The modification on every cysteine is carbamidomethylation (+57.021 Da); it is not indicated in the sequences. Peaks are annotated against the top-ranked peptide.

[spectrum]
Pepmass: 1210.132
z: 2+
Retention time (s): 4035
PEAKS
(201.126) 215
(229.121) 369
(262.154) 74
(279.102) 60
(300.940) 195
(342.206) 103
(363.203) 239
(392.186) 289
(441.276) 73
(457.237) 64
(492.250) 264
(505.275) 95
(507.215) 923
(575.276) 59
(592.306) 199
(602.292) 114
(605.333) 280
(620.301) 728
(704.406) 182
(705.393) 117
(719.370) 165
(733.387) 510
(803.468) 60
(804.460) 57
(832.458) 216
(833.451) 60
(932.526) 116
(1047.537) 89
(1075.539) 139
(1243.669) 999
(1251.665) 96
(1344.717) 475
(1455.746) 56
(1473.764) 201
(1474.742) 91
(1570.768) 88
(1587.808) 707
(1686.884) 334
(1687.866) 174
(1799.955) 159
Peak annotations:
ion	m/z
y2	262.154
y3	363.203
y4	492.250
y5	605.333
y6	704.406
y7	803.468
y8	932.526
y9	1047.537
y11	1243.669
y12	1344.717
y13	1473.764
y14	1587.808
y15	1686.884
y16	1799.955
b2	229.121
b3	392.186
b4	507.215
b5	620.301
b6	733.387
b7	832.458
b9	1075.539
y13-H2O	1455.746
y14-NH3	1570.768
b5-H2O	602.292
a2	201.126
a5	592.306
a6	705.393
a7	804.460
internal YD	279.102
internal DIL	342.206
internal DILV	441.276
internal IYDI	505.275
Proposed sequence: DIYDILVNETPVDEVVLETSR 0.99
Mods: none; Elemental formula: C106H171N25O39; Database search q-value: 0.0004; Protein's organism: Carnobacterium maltaromaticum; Order taken from the database: D1-I2, P11-V12, S20-R21

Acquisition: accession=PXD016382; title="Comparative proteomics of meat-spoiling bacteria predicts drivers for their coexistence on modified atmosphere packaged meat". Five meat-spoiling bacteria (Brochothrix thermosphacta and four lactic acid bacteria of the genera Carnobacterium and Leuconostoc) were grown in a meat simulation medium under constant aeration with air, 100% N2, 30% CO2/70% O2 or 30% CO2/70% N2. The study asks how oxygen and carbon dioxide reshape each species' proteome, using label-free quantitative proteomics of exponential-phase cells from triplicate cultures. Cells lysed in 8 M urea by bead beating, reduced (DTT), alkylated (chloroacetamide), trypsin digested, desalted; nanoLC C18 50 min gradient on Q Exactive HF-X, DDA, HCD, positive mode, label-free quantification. The sample: material: bacterial cells; medium: meat simulation medium; time: exponential growth phase. Proteins were subjected to digestion with trypsin. The measurements used Q Exactive HF-X as the mass spectrometer and HCD for fragmentation.